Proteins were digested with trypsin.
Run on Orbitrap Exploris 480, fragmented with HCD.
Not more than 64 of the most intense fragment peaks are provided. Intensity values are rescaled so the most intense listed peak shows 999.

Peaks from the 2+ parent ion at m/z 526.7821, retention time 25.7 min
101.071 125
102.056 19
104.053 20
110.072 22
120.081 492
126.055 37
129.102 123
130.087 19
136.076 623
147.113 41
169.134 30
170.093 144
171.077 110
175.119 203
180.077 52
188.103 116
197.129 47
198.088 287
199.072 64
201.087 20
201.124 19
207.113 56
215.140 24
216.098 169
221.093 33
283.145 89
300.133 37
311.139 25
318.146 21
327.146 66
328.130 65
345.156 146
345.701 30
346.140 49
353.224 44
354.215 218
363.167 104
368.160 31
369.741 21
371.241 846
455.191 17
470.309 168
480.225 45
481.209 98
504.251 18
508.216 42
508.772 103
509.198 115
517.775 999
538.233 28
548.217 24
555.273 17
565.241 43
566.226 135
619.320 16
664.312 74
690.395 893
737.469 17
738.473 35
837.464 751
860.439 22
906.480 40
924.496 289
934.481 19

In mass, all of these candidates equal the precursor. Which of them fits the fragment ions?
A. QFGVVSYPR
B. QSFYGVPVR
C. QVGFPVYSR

B fits best. Matched b and y ion counts: 2 for A, 9 for B and 2 for C.

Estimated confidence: 99%
Explained peaks:
101.071	a1
120.081	imm(F)
136.076	imm(Y)
169.134	VP-CO internal
175.119	y1
188.103	a2
197.129	VP internal
198.088	b2-H2O
199.072	b2-NH3
216.098	b2
221.093	YG internal
283.145	FY-CO internal
311.139	FY internal
345.156	b3-H2O
345.701	y6++
346.140	b3-NH3
354.215	y3-NH3
363.167	b3
368.160	FYG internal
371.241	y3
455.191	SFYG internal
470.309	y4
508.216	b4-H2O
517.775	p-H2O++
565.241	b5-H2O
566.226	b5-NH3
664.312	b6-H2O
690.395	y6
837.464	y7
860.439	b8-H2O
906.480	y8-H2O
924.496	y8